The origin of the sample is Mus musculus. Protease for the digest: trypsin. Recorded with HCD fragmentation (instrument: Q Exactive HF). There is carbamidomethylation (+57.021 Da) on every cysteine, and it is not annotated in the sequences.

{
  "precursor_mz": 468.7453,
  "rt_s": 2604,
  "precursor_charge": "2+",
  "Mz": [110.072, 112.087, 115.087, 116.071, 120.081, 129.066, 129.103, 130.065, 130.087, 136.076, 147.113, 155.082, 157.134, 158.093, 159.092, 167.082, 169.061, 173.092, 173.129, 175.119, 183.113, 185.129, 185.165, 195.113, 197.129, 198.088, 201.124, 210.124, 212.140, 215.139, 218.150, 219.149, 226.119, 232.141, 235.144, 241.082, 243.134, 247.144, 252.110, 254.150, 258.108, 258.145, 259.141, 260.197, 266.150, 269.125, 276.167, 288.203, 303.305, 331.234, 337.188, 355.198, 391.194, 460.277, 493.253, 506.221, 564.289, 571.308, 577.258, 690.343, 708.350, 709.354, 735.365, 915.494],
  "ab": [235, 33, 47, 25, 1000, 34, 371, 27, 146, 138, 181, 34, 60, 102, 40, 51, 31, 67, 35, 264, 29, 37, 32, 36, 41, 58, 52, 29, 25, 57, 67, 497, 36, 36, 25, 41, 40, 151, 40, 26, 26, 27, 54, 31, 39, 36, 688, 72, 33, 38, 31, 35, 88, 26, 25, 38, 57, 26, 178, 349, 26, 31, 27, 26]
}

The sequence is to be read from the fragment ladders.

With a charge of 2+, the precursor at m/z 468.7453 amounts to 935.476 Da as a neutral molecule.

y ions, from the C-terminus, starting at water plus a proton (19.018):
y1 175.119: +156.101 = R
y2 276.167: +101.048 = T
y3 391.194: +115.027 = D
y4 506.221: +115.027 = D
y5 577.258: +71.037 = A
y6 690.343: +113.085 = L/I
MH+ exceeds the last y ion by 246.14, corresponding to maybe F + V; order not shown

Combined: (246.14 Da)LADDTR. These steps give only the mass of each gap. L = Leu or Ile.

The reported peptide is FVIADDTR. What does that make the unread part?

FV weighs 246.137, for the gap of 246.14.
Peptide mass: 935.471 Da (calculated).

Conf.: near certain, 99%
Peak assignments:
112.09 → Imm-R-NH3
120.08 → Imm-F
157.13 → internal-IA-CO
158.09 → y1-NH3+
175.12 → y1+
185.13 → internal-IA
219.15 → a2+
247.14 → b2+
259.14 → y2-NH3+
276.17 → y2+
391.19 → y3+
506.22 → y4+
577.26 → y5+
690.34 → y6+